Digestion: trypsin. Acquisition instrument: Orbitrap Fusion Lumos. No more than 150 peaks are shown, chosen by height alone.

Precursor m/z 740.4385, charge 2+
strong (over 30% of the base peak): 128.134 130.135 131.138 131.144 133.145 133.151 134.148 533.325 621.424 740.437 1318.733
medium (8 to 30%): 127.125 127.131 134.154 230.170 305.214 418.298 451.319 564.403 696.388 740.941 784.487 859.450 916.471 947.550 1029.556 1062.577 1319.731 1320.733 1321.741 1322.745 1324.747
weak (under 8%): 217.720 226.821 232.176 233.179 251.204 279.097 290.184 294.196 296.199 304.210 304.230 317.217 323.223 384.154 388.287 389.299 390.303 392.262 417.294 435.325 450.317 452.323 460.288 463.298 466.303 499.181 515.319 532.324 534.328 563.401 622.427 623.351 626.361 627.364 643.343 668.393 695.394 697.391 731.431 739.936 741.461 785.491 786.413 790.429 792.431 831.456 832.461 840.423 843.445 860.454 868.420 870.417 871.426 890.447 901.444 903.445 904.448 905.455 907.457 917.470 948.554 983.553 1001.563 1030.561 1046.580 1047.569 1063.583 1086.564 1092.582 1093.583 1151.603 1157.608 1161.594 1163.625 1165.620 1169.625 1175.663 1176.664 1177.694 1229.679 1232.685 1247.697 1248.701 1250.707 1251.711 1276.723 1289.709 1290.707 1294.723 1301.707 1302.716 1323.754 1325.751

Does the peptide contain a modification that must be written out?
Yes, it is modified: a TMTpro tag on the N-terminus and a TMTpro tag on K7.

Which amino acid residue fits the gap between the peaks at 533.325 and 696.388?
Measured gap 163.063 versus residue mass 163.063: a match to tyrosine (Y).

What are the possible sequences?
(tmtpro)-LDYYGLK(tmtpro)
Probability: 0.99

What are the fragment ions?
740.437 precursor^2+
131.138 reporter
130.135 reporter
131.144 reporter
128.134 reporter
133.145 reporter
533.325 b2
134.148 reporter
133.151 reporter
621.424 y3
451.319 y1
134.154 reporter
947.550 y5
859.450 b4
696.388 b3
418.298 b1
784.487 y4
916.471 b5
1029.556 b6
740.941 precursor^2+ isotope
127.125 reporter
1062.577 y6
305.214 cleaved tag
127.131 reporter
564.403 y2
390.303 a1
831.456 a4
668.393 a3
1001.563 a6
860.454 b4 isotope
731.431 precursor-H2O^2+
948.554 y5 isotope
622.427 y3 isotope
697.391 b3 isotope
534.328 b2 isotope
917.470 b5 isotope
1030.561 b6 isotope
785.491 y4 isotope
1063.583 y6 isotope
452.323 y1 isotope
499.181 internal DYYG
832.461 a4 isotope
384.154 internal YYG
279.097 internal DY
515.319 b2-H2O